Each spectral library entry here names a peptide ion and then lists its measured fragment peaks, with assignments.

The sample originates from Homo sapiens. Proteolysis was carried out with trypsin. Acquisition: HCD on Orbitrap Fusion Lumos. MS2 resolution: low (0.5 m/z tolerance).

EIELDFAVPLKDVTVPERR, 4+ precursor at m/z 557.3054
185.19 8
197.24 26
199.24 24
215.20 36 a2
219.15 6
225.17 13 b2-H2O
227.23 9
235.20 7
243.17 10 b2
263.12 7
334.18 15
354.16 9 b3-H2O
428.79 8 y7(2+)
437.50 37 y11(3+)
470.62 13 y12(3+)
487.21 6
494.22 10 y13(3+)
543.02 11 y14(3+)
543.63 11
550.67 12 y9(2+)
581.69 32 y15(3+)
607.26 15 y10(2+)
619.37 16 b11-H2O(2+) or y16(3+)
655.40 67 y11(2+)
656.10 100
657.84 8
658.53 6
704.75 15 y12(2+)
705.52 18
713.63 15
722.65 21
729.57 12
740.37 16 y13(2+) or y6-NH3
741.06 22
744.38 7
779.12 7
814.19 18 y14(2+)
871.69 22 y15(2+)
872.53 7
1100.53 8
Probability: 0.90